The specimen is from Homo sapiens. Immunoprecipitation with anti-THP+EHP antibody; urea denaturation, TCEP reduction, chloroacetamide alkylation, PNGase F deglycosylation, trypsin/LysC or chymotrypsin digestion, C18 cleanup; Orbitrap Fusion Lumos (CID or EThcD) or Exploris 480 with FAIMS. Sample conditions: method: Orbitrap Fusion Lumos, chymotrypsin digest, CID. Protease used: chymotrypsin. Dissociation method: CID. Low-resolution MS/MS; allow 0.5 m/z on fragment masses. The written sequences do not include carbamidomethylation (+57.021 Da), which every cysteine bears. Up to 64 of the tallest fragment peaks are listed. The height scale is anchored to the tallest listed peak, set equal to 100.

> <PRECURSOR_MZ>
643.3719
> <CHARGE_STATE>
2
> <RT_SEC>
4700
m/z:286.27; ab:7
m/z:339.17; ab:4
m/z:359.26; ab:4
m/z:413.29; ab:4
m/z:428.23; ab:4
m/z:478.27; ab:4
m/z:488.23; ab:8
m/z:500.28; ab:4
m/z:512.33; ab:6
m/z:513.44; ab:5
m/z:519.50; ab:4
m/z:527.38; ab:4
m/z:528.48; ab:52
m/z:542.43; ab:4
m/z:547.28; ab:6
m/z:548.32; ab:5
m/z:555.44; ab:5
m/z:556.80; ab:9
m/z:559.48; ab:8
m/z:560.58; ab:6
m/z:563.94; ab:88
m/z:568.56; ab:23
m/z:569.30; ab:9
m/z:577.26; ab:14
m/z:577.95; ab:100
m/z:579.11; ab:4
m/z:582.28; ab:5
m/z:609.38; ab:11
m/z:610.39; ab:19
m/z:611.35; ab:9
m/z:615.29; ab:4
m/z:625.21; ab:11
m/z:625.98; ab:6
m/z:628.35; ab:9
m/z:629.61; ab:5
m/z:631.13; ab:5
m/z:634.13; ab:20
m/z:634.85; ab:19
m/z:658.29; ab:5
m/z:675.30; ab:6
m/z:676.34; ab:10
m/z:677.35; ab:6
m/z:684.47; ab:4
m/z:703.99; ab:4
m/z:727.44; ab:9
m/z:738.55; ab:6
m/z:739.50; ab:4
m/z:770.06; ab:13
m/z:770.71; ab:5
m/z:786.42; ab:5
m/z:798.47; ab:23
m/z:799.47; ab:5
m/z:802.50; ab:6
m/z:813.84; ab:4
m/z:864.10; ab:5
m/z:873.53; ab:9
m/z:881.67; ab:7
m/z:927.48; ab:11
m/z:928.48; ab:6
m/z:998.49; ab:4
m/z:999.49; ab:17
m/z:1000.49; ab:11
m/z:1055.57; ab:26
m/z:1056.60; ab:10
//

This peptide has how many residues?
Peptide length = 12 residues.

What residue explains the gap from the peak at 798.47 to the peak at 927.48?
Spacing 129.01 -> glutamate (E), residue mass 129.04.

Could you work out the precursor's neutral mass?
1284.729 Da, which is the difference m/z − 1.00728 multiplied by 2.

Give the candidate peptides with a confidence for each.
{"LAEVSKVAEQVL": 0.99}

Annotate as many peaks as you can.
y(3) = 359.26, y(4) = 488.23, y(6) = 658.29, y(7) = 786.42, y(8) = 873.53, b(4) = 413.29, b(5) = 500.28, b(6) = 628.35, b(7) = 727.44, b(8) = 798.47, b(9) = 927.48, b(10) = 1055.57, b(10) 2+ = 528.48, b(6)-H2O = 610.39, a(3) = 286.27, b(11) 2+ or y(11)-H2O 2+ = 577.95, b(8) isotope = 799.47, b(9) isotope = 928.48, b(10) isotope = 1056.60

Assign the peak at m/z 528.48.
At m/z 528.48: b(10) 2+, corresponding to the first 10 residues (LAEVSKVAEQ), charge 2+.

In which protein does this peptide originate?
Retinoid-inducible serine carboxypeptidase (SCPEP1, Q9HB40), residues 227 to 238.

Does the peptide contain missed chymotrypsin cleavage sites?
1, on the C-terminal side of L1.